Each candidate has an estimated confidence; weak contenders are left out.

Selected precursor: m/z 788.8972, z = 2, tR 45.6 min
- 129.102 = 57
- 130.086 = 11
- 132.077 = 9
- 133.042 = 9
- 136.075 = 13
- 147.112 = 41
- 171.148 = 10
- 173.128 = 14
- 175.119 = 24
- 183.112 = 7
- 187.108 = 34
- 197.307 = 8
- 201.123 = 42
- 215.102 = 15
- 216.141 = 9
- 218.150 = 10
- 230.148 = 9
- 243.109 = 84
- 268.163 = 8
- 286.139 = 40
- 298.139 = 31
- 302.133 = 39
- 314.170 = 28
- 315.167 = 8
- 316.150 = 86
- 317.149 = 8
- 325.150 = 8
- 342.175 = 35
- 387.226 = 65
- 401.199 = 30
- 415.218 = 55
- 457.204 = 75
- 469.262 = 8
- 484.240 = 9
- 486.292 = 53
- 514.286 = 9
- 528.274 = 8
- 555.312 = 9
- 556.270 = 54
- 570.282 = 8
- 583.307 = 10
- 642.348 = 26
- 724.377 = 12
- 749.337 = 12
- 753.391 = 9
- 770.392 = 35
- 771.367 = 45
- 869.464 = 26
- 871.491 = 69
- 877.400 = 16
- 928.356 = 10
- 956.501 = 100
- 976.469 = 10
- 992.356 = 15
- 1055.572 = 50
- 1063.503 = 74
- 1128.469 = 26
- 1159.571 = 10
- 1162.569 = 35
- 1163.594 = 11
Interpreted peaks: none made
What it could be: unknown
Observed mass: 1575.780 Da

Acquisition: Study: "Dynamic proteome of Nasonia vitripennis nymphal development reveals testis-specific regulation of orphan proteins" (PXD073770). Species of origin: Nasonia vitripennis. Cleaved with trypsin. The experiment used Q Exactive HF as its mass spectrometer.